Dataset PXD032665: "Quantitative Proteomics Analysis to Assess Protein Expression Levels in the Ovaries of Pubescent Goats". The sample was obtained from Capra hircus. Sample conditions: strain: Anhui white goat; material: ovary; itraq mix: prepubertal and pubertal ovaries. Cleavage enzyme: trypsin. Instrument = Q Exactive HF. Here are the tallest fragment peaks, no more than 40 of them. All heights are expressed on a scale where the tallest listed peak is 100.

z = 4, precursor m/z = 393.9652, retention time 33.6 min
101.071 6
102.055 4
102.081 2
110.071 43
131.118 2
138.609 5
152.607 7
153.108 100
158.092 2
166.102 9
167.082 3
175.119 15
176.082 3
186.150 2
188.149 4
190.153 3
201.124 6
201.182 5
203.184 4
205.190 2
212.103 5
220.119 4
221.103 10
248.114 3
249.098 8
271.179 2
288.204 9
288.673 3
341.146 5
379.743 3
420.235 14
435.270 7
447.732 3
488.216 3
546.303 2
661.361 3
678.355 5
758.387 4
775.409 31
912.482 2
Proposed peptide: (+304.21)-DLQHPNEFIR
Estimated confidence: 99%
Mods: an iTRAQ 8-plex tag on the N-terminus
Molecular formula: C63[13C]7H109N20[15N]O20
Calculated mass: 1571.8363 Da
Mass error: -2.9 ppm
Backbone bonds with an ion: 6 of 9
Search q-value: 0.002
Measured neutral mass: 1571.832 Da
Residues whose order the peaks leave open: L2-H4, N6-E7
Fragment ions: 101.07 is imm Q; 102.06 is imm E; 110.07 is imm H; 158.09 is y1-NH3; 175.12 is y1; 271.18 is y2-NH3; 288.20 is y2; 341.15 is PNE internal; 420.24 is b1; 435.27 is y3; 447.73 is y7-H2O^2; 488.22 is PNEF internal; 546.30 is y4-H2O; 678.36 is y5; 758.39 is y6-NH3; 775.41 is y6